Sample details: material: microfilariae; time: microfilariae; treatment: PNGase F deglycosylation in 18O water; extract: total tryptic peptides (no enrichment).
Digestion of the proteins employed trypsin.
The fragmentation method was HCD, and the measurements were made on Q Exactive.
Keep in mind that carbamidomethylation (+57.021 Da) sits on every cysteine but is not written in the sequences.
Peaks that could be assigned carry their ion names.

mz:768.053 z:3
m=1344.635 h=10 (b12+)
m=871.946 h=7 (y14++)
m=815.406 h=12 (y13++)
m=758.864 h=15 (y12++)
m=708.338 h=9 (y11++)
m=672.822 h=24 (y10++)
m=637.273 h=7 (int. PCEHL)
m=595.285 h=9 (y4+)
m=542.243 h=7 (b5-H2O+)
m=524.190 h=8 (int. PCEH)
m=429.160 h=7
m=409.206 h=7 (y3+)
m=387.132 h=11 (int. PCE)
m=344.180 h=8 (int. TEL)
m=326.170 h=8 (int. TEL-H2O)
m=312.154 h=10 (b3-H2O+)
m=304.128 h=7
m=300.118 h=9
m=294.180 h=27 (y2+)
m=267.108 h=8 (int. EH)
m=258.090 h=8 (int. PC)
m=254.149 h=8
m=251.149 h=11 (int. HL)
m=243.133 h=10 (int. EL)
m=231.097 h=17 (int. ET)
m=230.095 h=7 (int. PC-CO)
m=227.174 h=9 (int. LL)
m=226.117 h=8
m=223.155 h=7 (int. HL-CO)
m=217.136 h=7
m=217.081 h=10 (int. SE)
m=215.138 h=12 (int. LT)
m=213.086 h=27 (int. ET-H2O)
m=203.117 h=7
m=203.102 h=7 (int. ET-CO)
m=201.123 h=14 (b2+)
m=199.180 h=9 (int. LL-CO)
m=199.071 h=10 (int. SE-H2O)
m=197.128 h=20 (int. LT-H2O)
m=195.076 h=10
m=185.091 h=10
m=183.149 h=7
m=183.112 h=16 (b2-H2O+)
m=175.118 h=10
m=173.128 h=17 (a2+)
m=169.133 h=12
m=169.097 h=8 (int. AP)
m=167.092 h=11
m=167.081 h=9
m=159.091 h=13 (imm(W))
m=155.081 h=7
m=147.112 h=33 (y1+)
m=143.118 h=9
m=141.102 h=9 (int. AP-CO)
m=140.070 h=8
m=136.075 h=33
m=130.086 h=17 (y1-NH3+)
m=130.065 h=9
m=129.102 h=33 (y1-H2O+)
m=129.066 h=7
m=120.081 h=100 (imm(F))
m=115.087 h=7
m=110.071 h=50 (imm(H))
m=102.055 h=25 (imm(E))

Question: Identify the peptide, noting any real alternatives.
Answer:
  LSETELLTAPCEHLIWDFK	very strong, 99%

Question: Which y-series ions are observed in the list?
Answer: y1, y2, y3, y4, y10, y11, y12, y13 and y14.

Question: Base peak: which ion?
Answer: m/z 120.081 corresponds to imm(F), i.e. the immonium ion of phenylalanine.

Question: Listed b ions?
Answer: b2 and b12.

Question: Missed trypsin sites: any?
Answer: No, none.